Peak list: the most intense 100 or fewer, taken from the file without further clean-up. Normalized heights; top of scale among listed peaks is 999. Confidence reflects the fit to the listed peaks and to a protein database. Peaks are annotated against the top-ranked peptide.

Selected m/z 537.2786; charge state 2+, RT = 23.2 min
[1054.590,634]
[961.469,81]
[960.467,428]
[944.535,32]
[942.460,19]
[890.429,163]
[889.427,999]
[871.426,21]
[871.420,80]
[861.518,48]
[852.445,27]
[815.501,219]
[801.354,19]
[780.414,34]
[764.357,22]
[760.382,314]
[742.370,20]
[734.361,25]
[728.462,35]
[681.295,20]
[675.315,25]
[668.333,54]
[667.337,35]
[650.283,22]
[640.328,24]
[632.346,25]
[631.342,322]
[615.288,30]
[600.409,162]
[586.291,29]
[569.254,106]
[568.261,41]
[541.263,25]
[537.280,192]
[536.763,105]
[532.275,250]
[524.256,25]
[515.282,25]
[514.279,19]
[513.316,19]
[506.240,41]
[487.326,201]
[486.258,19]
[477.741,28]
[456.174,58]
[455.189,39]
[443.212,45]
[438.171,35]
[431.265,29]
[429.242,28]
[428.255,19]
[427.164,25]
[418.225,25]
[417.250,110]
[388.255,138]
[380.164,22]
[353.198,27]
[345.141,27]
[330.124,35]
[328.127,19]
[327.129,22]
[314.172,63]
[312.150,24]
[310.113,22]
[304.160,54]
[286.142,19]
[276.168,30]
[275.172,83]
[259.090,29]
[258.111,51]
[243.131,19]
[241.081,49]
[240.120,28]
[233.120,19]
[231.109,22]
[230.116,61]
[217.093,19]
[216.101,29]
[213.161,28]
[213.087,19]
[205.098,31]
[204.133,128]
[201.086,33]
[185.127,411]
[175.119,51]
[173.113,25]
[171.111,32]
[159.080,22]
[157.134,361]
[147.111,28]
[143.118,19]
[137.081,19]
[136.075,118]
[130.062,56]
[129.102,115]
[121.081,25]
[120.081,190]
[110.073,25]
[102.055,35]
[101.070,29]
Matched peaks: y1 at 175.119 | y2 at 304.160 | y3 at 417.250 | y4 at 532.275 | y5 at 631.342 | y6 at 760.382 | y7 at 889.427 | y8 at 960.467 | b2 at 185.127 | b3 at 314.172 | b4 at 443.212 | y6-H2O at 742.370 | y7-H2O at 871.420 | y8-H2O at 942.460 | a2 at 157.134 | prec^2 at 537.280 | internal-AE at 201.086 | imm E at 102.055 | y5 isotope at 632.346 | y7 isotope at 890.429 | y8 isotope at 961.469
Candidate peptides:
  LAEEVDLER - 0.99
Error: +2.4 ppm | Cleavages seen: 8 of 8 | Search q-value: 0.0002 | Neutral mass: 1072.543 Da | Stretches of unproven order: none

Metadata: In terms of species, the sample is from Cucumis melo var. momordica. Phloem sap EVs purified, processed by automated SP3 on carboxylate magnetic beads, trypsin digested; nanoLC C18 60 min gradient on TripleTOF 6600plus, data-dependent acquisition. Recorded for this sample: material: phloem sap extracellular vesicles. Proteolysis was carried out with trypsin. Tandem mass spectra were obtained on TripleTOF 5600.